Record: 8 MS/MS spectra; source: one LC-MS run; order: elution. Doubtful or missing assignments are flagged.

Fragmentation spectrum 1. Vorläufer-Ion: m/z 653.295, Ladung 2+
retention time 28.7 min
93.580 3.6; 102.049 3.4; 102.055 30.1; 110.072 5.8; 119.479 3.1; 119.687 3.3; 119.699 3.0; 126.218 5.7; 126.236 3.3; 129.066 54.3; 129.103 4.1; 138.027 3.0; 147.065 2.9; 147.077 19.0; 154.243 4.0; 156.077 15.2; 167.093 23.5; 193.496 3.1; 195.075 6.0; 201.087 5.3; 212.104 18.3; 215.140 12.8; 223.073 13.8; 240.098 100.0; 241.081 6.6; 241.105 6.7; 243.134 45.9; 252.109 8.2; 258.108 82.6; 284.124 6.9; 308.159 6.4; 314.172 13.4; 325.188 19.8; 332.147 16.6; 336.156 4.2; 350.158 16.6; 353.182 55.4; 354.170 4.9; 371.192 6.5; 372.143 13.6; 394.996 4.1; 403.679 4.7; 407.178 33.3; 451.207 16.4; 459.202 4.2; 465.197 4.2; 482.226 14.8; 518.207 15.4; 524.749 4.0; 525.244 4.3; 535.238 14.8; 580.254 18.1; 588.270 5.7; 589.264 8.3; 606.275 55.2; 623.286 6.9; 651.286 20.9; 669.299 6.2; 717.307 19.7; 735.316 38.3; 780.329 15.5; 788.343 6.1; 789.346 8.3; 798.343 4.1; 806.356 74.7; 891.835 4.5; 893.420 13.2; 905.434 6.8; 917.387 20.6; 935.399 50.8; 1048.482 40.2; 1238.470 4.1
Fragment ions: y1 = 156.077; y2 = 350.158; y3 = 407.178; y4 = 535.238; y5 = 606.275; y6 = 735.316; y7 = 806.356; y7^2+ = 403.679; y8 = 935.399; y9 = 1048.482; y9^2+ = 524.749; b2 = 258.108; b3 = 371.192; y2-H2O = 332.147; y4-NH3 = 518.207; y6-H2O = 717.307; y7-H2O = 788.343; y8-H2O = 917.387; y8-H2O^2+ = 459.202; b2-H2O = 240.098; b2-NH3 = 241.081; b3-H2O = 353.182; b3-NH3 = 354.170; b4-H2O = 482.226; a1 = 102.055; int. EA = 201.087; int. LE-CO = 215.140; int. LE = 243.134; int. GH(+57.02) = 252.109; int. LEA = 314.172; int. AQGH(+57.02) = 451.207; H immonium = 110.072
Top hit: EQLEAEAQGH(+57.02)H
Confidence in the match: 75%

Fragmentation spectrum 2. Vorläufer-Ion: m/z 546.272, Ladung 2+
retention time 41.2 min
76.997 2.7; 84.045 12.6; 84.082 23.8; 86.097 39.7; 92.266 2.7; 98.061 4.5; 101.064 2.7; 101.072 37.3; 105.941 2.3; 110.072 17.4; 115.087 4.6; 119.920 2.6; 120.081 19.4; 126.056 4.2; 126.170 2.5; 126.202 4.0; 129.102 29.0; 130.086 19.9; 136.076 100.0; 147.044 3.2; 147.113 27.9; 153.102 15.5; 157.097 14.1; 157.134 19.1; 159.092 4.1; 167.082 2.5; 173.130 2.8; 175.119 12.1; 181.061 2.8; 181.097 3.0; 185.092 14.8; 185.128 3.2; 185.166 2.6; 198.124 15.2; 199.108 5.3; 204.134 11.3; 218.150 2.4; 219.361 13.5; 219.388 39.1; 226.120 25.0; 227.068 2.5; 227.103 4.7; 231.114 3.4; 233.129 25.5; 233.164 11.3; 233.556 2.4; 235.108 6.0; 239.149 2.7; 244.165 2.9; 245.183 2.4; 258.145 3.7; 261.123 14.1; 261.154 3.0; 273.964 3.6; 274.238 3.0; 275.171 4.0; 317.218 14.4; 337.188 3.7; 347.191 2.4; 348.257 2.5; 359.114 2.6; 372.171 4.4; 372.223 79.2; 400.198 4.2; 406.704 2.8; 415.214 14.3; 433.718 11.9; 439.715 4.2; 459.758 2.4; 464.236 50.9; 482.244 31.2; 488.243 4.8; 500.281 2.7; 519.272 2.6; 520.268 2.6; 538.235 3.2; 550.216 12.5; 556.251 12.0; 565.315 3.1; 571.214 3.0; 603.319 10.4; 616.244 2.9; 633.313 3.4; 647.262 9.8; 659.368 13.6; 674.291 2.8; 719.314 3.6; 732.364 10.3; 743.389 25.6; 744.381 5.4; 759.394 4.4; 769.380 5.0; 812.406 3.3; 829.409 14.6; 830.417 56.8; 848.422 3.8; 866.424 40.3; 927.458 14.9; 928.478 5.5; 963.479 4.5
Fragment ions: y1 = 147.113; y2 = 275.171; y3 = 372.223; y4 = 500.281; y7 = 830.417; y8 = 927.458; y8^2+ = 464.236; b2 = 261.123; b6 = 719.314; y1-H2O = 129.102; y1-NH3 = 130.086; y2-NH3 = 258.145; y7-H2O = 812.406; y7-H2O^2+ = 406.704; a2 = 233.129; int. PSGWQ = 556.251; Q-NH3 immonium = 84.045; K-NH3 immonium = 84.082; Q immonium = 101.072; Y immonium = 136.076; W immonium = 159.092
Top hit: YPSGWQPQK at M+1
Confidence in the match: 99%
Mods: none
Explained intensity: 45%
Protein match: Large ribosomal subunit protein mL49 (mRpL49, Q9VYI3)
Residues the ladder does not order: S3-W5

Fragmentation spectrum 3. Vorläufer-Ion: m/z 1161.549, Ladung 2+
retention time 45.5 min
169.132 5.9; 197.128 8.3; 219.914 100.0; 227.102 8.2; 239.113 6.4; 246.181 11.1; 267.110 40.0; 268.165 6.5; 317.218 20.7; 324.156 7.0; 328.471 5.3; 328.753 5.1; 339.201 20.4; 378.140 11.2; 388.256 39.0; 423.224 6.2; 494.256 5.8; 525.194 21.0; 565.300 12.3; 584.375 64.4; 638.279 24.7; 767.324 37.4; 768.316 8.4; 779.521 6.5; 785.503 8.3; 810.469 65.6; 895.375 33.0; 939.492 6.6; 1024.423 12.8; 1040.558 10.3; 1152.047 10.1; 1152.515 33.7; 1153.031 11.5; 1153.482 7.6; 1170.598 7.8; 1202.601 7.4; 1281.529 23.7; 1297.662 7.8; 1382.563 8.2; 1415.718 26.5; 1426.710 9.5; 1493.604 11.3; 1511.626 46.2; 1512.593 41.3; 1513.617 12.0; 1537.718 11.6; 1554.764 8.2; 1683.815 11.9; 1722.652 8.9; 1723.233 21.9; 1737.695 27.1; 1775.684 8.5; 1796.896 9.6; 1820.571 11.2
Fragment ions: y2 = 246.181; y3 = 317.218; y4 = 388.256; y6 = 584.375; y8 = 810.469; y10 = 1040.558; y12 = 1297.662; y13 = 1426.710; y14 = 1554.764; y15 = 1683.815; y16 = 1796.896; b2 = 267.110; b4 = 525.194; b5 = 638.279; b6 = 767.324; b7 = 895.375; b8 = 1024.423; b10 = 1281.529; b11 = 1382.563; b12 = 1511.626; b14 = 1737.695; y14-NH3 = 1537.718; b3-H2O = 378.140; b12-H2O = 1493.604; a2 = 239.113; precursor-H2O^2+ = 1152.047; precursor-NH3^2+ = 1152.515; int. PV-CO = 169.132; int. PV = 197.128; int. EP = 227.102; int. PVA = 268.165; int. PEP = 324.156; int. PVAA = 339.201; int. PEPV = 423.224; int. PEPVAA = 565.300
Top hit: HEEELEQEQETEPEPVAAVK at M+1
Confidence in the match: 99%
Mods: none
Explained intensity: 69%
Protein match: Muscle-specific protein 300 kDa (Msp300, M9MRD1)
Residues the ladder does not order: H1-E2, Q9-E10, P13-E14, P15-V16, V19-K20

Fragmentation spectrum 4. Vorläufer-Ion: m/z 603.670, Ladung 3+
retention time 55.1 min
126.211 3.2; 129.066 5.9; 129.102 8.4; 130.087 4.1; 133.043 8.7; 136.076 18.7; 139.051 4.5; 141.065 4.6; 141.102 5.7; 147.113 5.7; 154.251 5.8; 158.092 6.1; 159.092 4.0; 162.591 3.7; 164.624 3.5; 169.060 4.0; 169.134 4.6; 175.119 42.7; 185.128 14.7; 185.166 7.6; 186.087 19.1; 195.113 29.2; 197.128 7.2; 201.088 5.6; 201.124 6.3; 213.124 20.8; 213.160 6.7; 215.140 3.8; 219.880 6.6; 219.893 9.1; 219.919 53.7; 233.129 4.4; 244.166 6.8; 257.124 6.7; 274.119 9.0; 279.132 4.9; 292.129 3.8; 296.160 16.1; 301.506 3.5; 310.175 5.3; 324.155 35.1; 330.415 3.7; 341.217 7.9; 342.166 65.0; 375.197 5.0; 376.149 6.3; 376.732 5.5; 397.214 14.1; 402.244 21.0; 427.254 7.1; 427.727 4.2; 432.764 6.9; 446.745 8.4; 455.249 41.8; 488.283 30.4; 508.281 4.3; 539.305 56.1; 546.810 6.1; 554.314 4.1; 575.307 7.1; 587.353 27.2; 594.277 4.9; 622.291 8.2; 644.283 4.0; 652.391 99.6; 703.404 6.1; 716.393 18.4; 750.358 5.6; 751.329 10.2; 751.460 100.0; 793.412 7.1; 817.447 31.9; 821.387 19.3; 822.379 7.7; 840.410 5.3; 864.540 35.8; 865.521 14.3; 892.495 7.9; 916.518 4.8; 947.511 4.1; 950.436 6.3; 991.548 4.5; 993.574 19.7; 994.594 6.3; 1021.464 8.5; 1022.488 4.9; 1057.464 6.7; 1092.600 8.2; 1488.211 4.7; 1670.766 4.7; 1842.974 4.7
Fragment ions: y1 = 175.119; y3 = 375.197; y4 = 488.283; y5 = 587.353; y6 = 716.393; y7 = 817.447; y8 = 916.518; b4 = 508.281; b7 = 793.412; b7^2+ = 397.214; b8 = 892.495; b8^2+ = 446.745; b9 = 991.548; b10 = 1092.600; b10^2+ = 546.810; y1-NH3 = 158.092
Top hit: KIEHVGEVVTEVIAER at M+1
Confidence in the match: 99%
Mods: none
Explained intensity: 18%
Protein match: Synaptotagmin 1 (Syt1, P21521)
Residues the ladder does not order: K1-H4, V5-E7, A14-E15

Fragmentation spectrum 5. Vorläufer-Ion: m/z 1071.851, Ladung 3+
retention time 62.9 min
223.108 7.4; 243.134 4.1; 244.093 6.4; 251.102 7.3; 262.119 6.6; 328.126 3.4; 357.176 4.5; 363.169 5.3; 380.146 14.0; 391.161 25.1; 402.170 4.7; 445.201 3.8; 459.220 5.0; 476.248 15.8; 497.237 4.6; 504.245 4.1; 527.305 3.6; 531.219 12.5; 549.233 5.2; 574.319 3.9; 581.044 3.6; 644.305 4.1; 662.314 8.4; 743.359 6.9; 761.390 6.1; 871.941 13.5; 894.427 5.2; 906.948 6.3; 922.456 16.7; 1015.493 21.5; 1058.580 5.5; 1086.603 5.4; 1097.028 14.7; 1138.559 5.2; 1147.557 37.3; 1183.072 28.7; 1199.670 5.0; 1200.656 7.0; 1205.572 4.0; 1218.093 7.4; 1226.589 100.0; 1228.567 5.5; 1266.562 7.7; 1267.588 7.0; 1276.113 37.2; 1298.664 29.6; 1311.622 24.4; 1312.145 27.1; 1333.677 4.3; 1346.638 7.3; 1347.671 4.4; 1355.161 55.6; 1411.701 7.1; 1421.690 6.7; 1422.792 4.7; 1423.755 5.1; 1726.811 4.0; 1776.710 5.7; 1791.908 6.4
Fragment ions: y9 = 1058.580; y15^2+ = 871.941; y16^2+ = 922.456; y18^2+ = 1015.493; y19^2+ = 1097.028; y20^2+ = 1147.557; y21^2+ = 1183.072; y22^2+ = 1226.589; y23^2+ = 1276.113; y24^2+ = 1311.622; y25^2+ = 1355.161; y26^2+ = 1411.701; b3 = 262.119; b4 = 391.161; b5 = 504.245; b7 = 662.314; b8 = 761.390; y20-H2O^2+ = 1138.559; y22-NH3^2+ = 1218.093; y23-NH3^2+ = 1267.588; y25-NH3^2+ = 1346.638; b7-H2O = 644.305; b8-H2O = 743.359; a4 = 363.169; a5 = 476.248; int. EI = 243.134; int. GGE = 244.093; int. GGEI = 357.176
Top hit: FGGEISAVSATYGETPNTQEDRETLAEIAR at M+1
Confidence in the match: 90%
Mods: none
Explained intensity: 69%
Protein match: Beta hydroxy acid dehydrogenase 2 (Had2, Q5U1B0)
Residues the ladder does not order: F1-G3, G13-E14, P16-D21, R22-R30

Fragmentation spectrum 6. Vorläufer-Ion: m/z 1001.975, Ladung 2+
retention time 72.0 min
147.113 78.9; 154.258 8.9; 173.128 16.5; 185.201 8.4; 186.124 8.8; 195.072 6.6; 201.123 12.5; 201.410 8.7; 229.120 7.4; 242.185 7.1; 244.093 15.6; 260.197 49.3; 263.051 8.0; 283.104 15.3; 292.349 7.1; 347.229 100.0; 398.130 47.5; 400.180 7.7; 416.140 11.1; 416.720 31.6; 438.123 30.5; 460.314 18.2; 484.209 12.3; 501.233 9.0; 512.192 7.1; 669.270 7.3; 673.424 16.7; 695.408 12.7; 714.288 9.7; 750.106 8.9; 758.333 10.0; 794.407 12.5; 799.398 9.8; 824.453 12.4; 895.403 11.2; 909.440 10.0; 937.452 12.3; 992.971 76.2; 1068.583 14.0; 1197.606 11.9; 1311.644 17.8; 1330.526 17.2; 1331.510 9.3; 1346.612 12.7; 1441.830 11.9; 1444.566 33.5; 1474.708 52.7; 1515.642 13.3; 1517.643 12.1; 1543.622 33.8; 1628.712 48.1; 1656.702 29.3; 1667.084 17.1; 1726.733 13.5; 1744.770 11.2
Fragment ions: y1 = 147.113; y2 = 260.197; y3 = 347.229; y4 = 460.314; y7 = 673.424; y8 = 824.453; y10 = 1068.583; y11 = 1197.606; y12 = 1311.644; y13 = 1474.708; y14^2+ = 794.407; y17^2+ = 937.452; b4 = 416.140; b11 = 1330.526; b13 = 1444.566; b14 = 1543.622; b15 = 1656.702; y2-H2O = 242.185; b3-H2O = 283.104; b4-H2O = 398.130; b5-NH3 = 512.192; b16-NH3 = 1726.733; a14 = 1515.642; a15 = 1628.712; precursor-H2O^2+ = 992.971; int. IS-CO = 173.128; int. IS = 201.123; int. DL = 229.120; int. NE = 244.093; int. GNDL = 400.180
Top hit: EGNDLYNEMIEGGVISLK with a sodium ion in place of a proton (+21.982 Da) (unlocalised)
Confidence in the match: 90%

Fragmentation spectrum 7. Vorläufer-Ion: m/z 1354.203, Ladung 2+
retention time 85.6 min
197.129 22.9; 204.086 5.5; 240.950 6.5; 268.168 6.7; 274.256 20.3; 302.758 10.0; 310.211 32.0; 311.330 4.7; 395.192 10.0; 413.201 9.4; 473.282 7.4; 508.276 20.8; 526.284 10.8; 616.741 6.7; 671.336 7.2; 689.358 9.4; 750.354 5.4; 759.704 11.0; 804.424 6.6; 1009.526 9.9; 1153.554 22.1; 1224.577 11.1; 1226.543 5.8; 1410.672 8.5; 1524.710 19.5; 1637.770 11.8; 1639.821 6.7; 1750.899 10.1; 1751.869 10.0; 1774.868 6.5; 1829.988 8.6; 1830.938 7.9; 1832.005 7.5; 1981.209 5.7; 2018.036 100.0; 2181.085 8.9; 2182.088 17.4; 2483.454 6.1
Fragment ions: y8 = 804.424; y11 = 1153.554; y12 = 1224.577; y13 = 1410.672; y14 = 1524.710; y15 = 1637.770; y16 = 1750.899; y19 = 2018.036; y19^2+ = 1009.526; y20 = 2181.085; b4 = 413.201; b5 = 526.284; b6 = 689.358; b4-H2O = 395.192; b5-H2O = 508.276; b6-H2O = 671.336; int. PV = 197.129; int. PGL = 268.168; int. PVL = 310.211; y20 isotope = 2182.088
Top hit: SEPVLYPGLILNWAGYEVTSGGVER at M+1
Confidence in the match: 90%
Mods: none
Explained intensity: 71%
Residues the ladder does not order: S1-V4, P7-L9, G15-E17, V18-R25

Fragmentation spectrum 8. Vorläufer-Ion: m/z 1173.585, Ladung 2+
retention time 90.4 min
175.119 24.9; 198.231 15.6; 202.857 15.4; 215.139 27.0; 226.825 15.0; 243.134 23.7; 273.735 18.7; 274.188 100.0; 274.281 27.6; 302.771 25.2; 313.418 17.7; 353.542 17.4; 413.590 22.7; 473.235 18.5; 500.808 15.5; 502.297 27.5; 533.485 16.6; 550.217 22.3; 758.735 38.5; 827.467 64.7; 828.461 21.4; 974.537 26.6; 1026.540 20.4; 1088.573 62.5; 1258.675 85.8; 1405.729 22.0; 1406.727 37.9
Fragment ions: y1 = 175.119; y2 = 274.188; y4 = 502.297; y7 = 827.467; y8 = 974.537; y9 = 1088.573; y11 = 1258.675; y12 = 1405.729; b2 = 243.134; b4-H2O = 473.235; a2 = 215.139; y12 isotope = 1406.727
Top hit: EIFTDADFFGINFPLDLDVR at M+2
Confidence in the match: 90%
Mods: none
Explained intensity: 63%
Protein match: Phospholipid scramblase (scramb1, Q9VT88)
Residues the ladder does not order: E1-I2, F3-F8, G10-I11, P14-D16, L17-D18

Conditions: Taxon: Drosophila melanogaster. Dissected flight muscle (30 flies per sample) processed with iST kit (trypsin); peptides separated on 25 cm C18 nanoLC column, 100 min gradient; Q Exactive HF, data-dependent top-10 acquisition, label-free. Sample details: material: flight muscle. Proteins were subjected to digestion with trypsin. Measured on Q Exactive HF (HCD).